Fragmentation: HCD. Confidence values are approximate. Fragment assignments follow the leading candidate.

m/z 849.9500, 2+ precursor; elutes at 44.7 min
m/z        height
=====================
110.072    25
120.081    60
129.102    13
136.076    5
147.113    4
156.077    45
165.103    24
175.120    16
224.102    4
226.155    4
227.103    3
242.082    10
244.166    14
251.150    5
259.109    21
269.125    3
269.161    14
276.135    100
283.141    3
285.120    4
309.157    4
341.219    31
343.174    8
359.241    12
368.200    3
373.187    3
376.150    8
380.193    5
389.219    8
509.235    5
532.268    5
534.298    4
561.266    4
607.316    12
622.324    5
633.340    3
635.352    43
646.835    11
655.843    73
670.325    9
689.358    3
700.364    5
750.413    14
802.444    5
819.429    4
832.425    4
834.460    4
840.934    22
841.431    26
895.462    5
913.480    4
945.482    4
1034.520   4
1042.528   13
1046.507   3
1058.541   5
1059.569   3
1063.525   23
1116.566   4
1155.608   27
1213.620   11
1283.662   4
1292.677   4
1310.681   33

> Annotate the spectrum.
| m/z | ion |
|---|---|
| 110.072 | H immonium |
| 120.081 | F immonium |
| 136.076 | Y immonium |
| 156.077 | y1 |
| 251.150 | y2-H2O |
| 259.109 | b2-NH3 |
| 269.161 | y2 |
| 276.135 | b2 |
| 283.141 | PNA internal |
| 309.157 | PPN internal |
| 380.193 | y3-H2O |
| 389.219 | b3 |
| 509.235 | PPNAE internal |
| 561.266 | y4 |
| 607.316 | y10^2+ |
| 622.324 | PPNAEL internal |
| 646.835 | y11-H2O^2+ |
| 655.843 | y11^2+ |
| 689.358 | y5 |
| 802.444 | y6 |
| 840.934 | p-H2O^2+ |
| 841.431 | p-NH3^2+ |
| 913.480 | y7-H2O |
| 1116.566 | y9 |
| 1213.620 | y10 |
| 1283.662 | b11-H2O |
| 1292.677 | y11-H2O |
| 1310.681 | y11 |

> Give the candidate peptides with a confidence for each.
- FQIPPNAELKYELH	very high